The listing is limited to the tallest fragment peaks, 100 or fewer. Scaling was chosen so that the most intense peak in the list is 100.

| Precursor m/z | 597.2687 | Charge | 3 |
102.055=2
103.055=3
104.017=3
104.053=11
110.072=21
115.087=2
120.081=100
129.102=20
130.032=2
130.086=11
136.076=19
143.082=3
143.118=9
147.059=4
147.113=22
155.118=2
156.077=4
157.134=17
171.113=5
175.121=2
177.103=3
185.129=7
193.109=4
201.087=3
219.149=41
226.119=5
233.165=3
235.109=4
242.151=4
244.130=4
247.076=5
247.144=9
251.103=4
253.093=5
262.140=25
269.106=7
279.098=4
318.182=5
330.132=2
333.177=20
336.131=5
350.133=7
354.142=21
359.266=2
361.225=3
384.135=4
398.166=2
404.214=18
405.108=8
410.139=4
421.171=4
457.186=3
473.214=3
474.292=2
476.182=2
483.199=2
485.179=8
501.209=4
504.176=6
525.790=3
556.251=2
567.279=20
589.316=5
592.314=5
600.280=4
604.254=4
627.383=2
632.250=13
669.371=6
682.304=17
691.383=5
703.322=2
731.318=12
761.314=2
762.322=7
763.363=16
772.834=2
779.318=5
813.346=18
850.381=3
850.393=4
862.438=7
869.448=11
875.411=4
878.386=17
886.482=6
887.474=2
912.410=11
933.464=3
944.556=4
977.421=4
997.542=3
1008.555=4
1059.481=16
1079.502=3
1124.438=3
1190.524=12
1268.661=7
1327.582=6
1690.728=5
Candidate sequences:
  VFTDHMFVMDYAADK [secure, 99%]
Molecular formula: C81H116N18O24S2
Calculated mass: 1788.7851 Da
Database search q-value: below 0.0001
Species: Bacillus subtilis
Measured neutral mass: 1788.784 Da
Fragment matches: immonium M at 104.05, immonium H at 110.07, AA-CO internal at 115.09, immonium F at 120.08, y1-H2O at 129.10, y1-NH3 at 130.09, immonium Y at 136.08, AA internal at 143.08, y1 at 147.11, a2 at 219.15, YA internal at 235.11, y2-H2O at 244.13, MD internal at 247.08, b2 at 247.14, DY-CO internal at 251.10, DH internal at 253.09, y2 at 262.14, HM internal at 269.11, DY internal at 279.10, y3 at 333.18, TDH-H2O internal at 336.13, DYA internal at 350.13, TDH internal at 354.14, DHM internal at 384.14, y4 at 404.21, MDY internal at 410.14, DYAA internal at 421.17, TDHM internal at 485.18, FTDH internal at 501.21, y5 at 567.28, b5 at 600.28, y6 at 682.30, a6 at 703.32, b6 at 731.32, y7 at 813.35, a7 at 850.39, b7 at 878.39, y8 at 912.41, y9 at 1059.48, y10 at 1190.52, y11 at 1327.58, y14 at 1690.73

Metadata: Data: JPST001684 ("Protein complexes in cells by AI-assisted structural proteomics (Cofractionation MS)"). The analysed material came from Bacillus subtilis subsp. subtilis str. 168. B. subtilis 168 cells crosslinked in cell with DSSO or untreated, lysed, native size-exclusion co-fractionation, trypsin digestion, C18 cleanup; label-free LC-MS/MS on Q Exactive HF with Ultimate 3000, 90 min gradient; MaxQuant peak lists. Conditions of this sample: strain: 168. Protein cleavage by trypsin.